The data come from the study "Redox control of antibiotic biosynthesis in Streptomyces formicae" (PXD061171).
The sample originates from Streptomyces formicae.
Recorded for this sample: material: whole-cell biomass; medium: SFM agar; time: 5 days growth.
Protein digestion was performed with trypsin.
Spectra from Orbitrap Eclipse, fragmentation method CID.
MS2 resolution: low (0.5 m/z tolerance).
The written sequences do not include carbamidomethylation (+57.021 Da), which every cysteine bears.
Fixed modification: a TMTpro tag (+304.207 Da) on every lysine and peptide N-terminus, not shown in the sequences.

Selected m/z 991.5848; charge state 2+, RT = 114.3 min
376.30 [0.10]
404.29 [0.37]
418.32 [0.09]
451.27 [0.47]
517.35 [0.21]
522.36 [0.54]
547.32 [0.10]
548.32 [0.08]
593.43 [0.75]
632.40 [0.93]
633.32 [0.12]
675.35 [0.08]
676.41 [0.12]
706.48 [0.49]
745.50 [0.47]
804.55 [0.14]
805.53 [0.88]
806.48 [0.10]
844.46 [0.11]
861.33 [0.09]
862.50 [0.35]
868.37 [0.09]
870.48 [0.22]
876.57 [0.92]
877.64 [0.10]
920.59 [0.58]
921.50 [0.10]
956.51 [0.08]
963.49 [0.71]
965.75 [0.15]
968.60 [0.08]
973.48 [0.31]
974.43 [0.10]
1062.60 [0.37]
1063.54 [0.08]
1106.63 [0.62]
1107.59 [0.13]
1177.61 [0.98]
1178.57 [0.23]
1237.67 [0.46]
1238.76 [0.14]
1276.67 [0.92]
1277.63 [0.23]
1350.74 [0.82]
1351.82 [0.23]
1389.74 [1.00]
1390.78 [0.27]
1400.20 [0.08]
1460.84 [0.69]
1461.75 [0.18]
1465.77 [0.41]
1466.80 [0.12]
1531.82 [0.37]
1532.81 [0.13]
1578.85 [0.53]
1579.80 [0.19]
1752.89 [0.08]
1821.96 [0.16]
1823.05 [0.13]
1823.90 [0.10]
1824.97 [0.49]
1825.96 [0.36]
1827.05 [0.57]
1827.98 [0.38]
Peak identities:
451.27,y1 +K
522.36,y2 +A
593.43,y3 +A
706.48,y4 +I
805.53,y5 +V
920.59,y6 +D
1106.63,y7 +W
1237.67,y8 +M
1350.74,y9 +L
1465.77,y10 +D
1578.85,y11 +I
404.29,b1 +V
517.35,b2 +I
632.40,b3 +D
745.50,b4 +L
876.57,b5 +M
1062.60,b6 +W
1177.61,b7 +D
1276.67,b8 +V
1389.74,b9 +I
1460.84,b10 +A
1531.82,b11 +A
376.30,a1
633.32,b3 M+1
806.48,y5 M+1
877.64,b5 M+1
921.50,y6 M+1
1063.54,b6 M+1
1107.59,y7 M+1
1178.57,b7 M+1
1238.76,y8 M+1
1277.63,b8 M+1
1351.82,y9 M+1
1390.78,b9 M+1
1461.75,b10 M+1
1466.80,y10 M+1
1532.81,b11 M+1
1579.80,y11 M+1
Top candidate: VIDLMWDVIAAK, 0.99
Calculated monoisotopic mass: 1981.1568 Da; Precursor mass error: -0.9 ppm; Source protein: Acyl-CoA dehydrogenase (KY5_7969, A0A291QN75); Neutral mass: 1981.155 Da; Order not shown by the fragments: none